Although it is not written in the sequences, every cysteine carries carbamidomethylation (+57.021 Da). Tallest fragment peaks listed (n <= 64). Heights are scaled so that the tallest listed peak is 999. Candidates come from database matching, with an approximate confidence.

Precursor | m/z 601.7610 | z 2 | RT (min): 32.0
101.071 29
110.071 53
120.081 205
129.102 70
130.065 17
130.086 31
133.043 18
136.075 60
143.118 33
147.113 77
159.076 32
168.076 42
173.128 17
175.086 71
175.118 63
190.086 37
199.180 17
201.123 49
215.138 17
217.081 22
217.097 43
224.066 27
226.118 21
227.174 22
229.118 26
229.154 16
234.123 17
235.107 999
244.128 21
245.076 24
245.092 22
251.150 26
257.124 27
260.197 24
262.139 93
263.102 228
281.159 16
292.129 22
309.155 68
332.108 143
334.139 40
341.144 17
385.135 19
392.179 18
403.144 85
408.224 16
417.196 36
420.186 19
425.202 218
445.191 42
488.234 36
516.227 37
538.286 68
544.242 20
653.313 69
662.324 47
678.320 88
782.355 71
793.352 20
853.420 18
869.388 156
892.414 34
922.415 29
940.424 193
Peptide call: DFASEDIYDK (high, 99%)
Modifications: none
Precursor error: -5.4 ppm
Measured neutral mass: 1201.507 Da
Residues whose order the peaks leave open: D1-F2
Labelled peaks: 147.113 [y1], 262.139 [y2], 425.202 [y3], 538.286 [y4], 653.313 [y5], 782.355 [y6], 869.388 [y7], 940.424 [y8], 263.102 [b2], 334.139 [b3], 129.102 [y1-H2O], 130.086 [y1-NH3], 244.128 [y2-H2O], 922.415 [y8-H2O], 245.092 [b2-H2O], 235.107 [a2], 159.076 [internal-AS], 201.123 [internal-DI-CO], 217.081 [internal-SE], 229.118 [internal-DI], 245.076 [internal-ED], 332.108 [internal-SED], 392.179 [internal-DIY], 403.144 [internal-ASED], 445.191 [internal-SEDI], 120.081 [F immonium], 136.075 [Y immonium]

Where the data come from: Biological source: Homo sapiens. Sample conditions: clinical group: histologically normal; time: adult; material: liver; extract: basic reversed-phase peptide fractionation; method: basic reversed-phase fractionation, LTQ Orbitrap Velos; fraction: 15. Precursors were fragmented using HCD.